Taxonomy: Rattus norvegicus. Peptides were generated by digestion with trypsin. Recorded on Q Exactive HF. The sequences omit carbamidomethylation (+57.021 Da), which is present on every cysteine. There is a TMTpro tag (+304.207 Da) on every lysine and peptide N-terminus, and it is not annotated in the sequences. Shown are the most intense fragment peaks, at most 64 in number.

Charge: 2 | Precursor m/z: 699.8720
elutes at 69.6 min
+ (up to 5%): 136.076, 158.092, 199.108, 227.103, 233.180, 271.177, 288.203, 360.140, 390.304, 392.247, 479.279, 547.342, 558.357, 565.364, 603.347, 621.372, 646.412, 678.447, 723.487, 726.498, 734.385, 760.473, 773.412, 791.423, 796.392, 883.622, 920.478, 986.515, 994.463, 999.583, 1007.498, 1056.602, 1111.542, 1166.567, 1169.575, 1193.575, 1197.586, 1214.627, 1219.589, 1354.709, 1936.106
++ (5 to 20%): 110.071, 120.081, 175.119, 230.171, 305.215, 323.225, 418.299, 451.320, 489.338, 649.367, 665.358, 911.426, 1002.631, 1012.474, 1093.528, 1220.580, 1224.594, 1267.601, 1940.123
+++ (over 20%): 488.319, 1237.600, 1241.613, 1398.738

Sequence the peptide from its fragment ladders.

At charge 2+, a precursor m/z of 699.8720 gives a neutral mass of 1397.729 Da.

y ladder from the C-terminus, baseline water + proton = 19.018:
y1 175.119: +156.101 = R
y2 288.203: +113.084 = L/I
y4 488.319: +200.116 = perhaps L/I + S, or T + V (order unknown)
y5 603.347: +115.028 = D
y6 734.385: +131.038 = M
y8 1007.498: +273.113 = perhaps C(+57.02) + L/I, or S + W (order unknown)
The last y ion falls 391.24 short of MH+, which corresponds to S with the terminal +304.21

The b ladder begins at 1.007 (a proton) and is read from the N-terminus:
b1 392.247: +391.240 = S with the terminal +304.21
b2 479.279: +87.032 = S
b3 665.358: +186.079 = W
b4 796.392: +131.034 = M
b5 911.426: +115.034 = D
b6 1012.474: +101.048 = T
b7 1111.542: +99.068 = V
MH+ minus water minus the last b ion: 269.18 = perhaps L/I + R (order unknown)

So the match is SSWMDTVIR, and its mass works out to 1397.730 Da. The ladders do not distinguish L from I.

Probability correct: 99%
Labelled peaks: 175.119 -> y1, 288.203 -> y2, 488.319 -> y4, 603.347 -> y5, 734.385 -> y6, 1007.498 -> y8, 392.247 -> b1, 479.279 -> b2, 665.358 -> b3, 796.392 -> b4, 911.426 -> b5, 1012.474 -> b6, 1111.542 -> b7, 158.092 -> y1-NH3, 271.177 -> y2-NH3, 994.463 -> b6-H2O, 1093.528 -> b7-H2O, 1398.738 -> parent, 305.215 -> intact tag